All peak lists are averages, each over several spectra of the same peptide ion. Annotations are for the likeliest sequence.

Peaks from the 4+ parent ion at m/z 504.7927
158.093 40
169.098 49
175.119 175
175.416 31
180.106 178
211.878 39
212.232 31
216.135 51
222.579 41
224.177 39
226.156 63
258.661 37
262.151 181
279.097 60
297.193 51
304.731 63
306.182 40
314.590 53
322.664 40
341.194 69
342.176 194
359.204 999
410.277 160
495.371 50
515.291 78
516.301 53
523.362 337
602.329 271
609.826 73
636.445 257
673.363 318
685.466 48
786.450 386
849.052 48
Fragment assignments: 359.204 y3, 786.450 y8, 523.362 b5, 673.363 y7, 602.329 y6, 636.445 b6, 342.176 y3-NH3, 262.151 y2, 180.106 y3++, 175.119 y1, 410.277 b4, 515.291 y5, 341.194 y3-H2O, 226.156 int PK, 279.097 int YD, 516.301 y5 13C, 297.193 b3, 216.135 int SK, 495.371 a5, 169.098 b2, 158.093 y1-NH3
Rank 1: APKLLIYDTSKLASGVPSR - 0.99
Bond coverage: 12 of 18; Order not fixed by the main ion series: A1-P2, Y7-K11, G15-V16

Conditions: The data were collected using HCD fragmentation.